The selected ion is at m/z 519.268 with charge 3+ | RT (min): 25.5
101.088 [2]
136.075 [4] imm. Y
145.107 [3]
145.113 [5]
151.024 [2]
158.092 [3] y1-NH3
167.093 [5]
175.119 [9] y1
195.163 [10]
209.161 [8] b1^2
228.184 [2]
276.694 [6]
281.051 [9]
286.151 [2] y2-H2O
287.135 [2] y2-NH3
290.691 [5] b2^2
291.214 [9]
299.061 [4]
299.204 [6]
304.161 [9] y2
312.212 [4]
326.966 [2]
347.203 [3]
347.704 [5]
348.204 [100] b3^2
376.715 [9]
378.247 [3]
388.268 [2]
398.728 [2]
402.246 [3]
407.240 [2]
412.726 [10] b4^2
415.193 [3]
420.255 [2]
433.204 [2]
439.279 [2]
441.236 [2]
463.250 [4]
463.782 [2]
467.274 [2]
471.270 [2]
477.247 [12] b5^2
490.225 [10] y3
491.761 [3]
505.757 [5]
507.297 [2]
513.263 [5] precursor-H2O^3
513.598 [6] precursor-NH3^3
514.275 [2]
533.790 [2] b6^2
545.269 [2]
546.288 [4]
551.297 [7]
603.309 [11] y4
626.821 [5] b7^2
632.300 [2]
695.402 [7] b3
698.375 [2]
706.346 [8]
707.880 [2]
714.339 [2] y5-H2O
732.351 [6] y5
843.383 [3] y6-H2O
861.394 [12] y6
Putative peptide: [+144.1021]-K[+144.1021]YDEELE[+57.0215]ER (prob. 75%); [+144.1021]-K[+144.1021]YDEE[+57.0215]LEER (prob. 10%)
From protein: Transgelin (TAGLN, Q01995)
Organism: Homo sapiens
Precursor neutral mass: 1554.782 Da

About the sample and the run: The origin of the sample is Homo sapiens. Experimental condition: material: brain vessel tissue; groups in itraq mix: control and three intracranial aneurysm subgroups (pooled). The enzyme used for digestion was trypsin. Data were collected with HCD fragmentation on LTQ Orbitrap.